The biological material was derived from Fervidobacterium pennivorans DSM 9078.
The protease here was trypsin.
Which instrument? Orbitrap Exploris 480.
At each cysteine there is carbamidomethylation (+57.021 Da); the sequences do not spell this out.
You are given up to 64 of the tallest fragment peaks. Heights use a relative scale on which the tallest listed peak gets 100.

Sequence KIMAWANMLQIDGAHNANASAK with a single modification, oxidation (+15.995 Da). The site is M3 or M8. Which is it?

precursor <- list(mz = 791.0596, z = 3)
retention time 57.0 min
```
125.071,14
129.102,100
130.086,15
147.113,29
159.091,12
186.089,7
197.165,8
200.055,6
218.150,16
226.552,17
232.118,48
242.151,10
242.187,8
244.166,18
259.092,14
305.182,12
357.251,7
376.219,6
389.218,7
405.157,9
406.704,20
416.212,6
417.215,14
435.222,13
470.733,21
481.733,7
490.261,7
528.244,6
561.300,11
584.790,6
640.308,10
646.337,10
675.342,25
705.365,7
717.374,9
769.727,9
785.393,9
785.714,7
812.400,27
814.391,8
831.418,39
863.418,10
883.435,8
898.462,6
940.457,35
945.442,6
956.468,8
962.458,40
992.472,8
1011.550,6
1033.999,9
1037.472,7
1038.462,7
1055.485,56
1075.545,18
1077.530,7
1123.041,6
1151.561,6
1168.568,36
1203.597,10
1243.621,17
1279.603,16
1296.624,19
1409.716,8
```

Agreement with b5 at 646.337, b7 at 831.418 and y17++ at 863.418 is found for M3 but not for M8. The modification is located at M3, i.e. KIM[+15.9949]AWANMLQIDGAHNANASAK.

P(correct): 0.99
Peak identities: {"y1-H2O": 129.102, "y1-NH3": 130.086, "y1": 147.113, "imm. W": 159.091, "int AN": 186.089, "y2": 218.150, "int LQ": 242.151, "b2": 242.187, "y3": 305.182, "y4": 376.219, "b3": 389.218, "int M[+15.9949]AW": 405.157, "y8++": 406.704, "b7++": 416.212, "y10++": 470.733, "b8++": 481.733, "y5": 490.261, "y11++": 528.244, "y6": 561.300, "y12++": 584.790, "y13-NH3++": 640.308, "b5": 646.337, "y7": 675.342, "y14++": 705.365, "b6": 717.374, "precursor-CH4SO+++": 769.727, "y8": 812.400, "b7-NH3": 814.391, "b7": 831.418, "y17++": 863.418, "y9": 883.435, "b8-CH4SO": 898.462, "y10": 940.457, "b8-NH3": 945.442, "y18++": 956.468, "b8": 962.458, "b9-CH4SO": 1011.550, "b19++": 1033.999, "y11-H2O": 1037.472, "y11-NH3": 1038.462, "y11": 1055.485, "b9": 1075.545, "y12": 1168.568, "b10": 1203.597, "y13-NH3": 1279.603, "y13": 1296.624, "y14": 1409.716}